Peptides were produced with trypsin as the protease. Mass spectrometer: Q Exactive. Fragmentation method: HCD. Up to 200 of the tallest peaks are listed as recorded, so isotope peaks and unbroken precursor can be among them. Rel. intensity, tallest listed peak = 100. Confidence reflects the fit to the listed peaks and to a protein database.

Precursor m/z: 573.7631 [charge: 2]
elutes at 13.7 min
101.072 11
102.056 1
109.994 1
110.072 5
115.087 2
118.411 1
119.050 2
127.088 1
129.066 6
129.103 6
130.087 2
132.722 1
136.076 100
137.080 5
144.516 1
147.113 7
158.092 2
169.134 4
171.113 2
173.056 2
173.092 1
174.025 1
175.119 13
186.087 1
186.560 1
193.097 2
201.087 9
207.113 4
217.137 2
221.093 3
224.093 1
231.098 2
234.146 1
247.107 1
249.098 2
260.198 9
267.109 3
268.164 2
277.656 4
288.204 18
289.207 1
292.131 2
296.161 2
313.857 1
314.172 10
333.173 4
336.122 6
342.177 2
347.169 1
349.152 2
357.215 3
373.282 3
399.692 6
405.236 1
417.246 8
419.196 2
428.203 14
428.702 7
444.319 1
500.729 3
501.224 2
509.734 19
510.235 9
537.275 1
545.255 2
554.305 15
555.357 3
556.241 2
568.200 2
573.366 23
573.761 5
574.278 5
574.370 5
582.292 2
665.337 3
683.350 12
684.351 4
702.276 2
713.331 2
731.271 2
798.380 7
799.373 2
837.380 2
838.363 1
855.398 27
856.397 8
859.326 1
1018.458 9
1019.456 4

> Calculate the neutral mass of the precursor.
The value is 1145.512 Da, the product of (m/z − 1.00728) and 2.

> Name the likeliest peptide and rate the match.
* GAYGDEHELR 99%

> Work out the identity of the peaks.
  101.07 a2+
  102.06 imm(E)
  110.07 imm(H)
  129.07 b2+
  136.08 imm(Y)
  137.08 imm(Y) isotope
  158.09 y1-NH3+
  173.06 GD internal
  175.12 y1+
  193.10 YG-CO internal
  221.09 YG internal
  249.10 EH-H2O internal
  267.11 EH internal
  288.20 y2+
  289.21 y2+ isotope
  292.13 b3+
  333.17 y5-H2O++
  336.12 YGD internal
  342.18 y5++
  349.15 b4+
  399.69 y6++
  417.25 y3+
  419.20 y7-H2O++
  428.20 y7++
  428.70 y7++ isotope
  500.73 y8-H2O++
  509.73 y8++
  510.24 y8++ isotope
  537.28 y4-NH3+
  545.26 y9++
  554.31 y4+
  573.76 prec++
  665.34 y5-H2O+
  683.35 y5+
  684.35 y5+ isotope
  798.38 y6+
  837.38 y7-H2O+
  855.40 y7+
  856.40 y7+ isotope
  859.33 b8+
  1018.46 y8+
  1019.46 y8+ isotope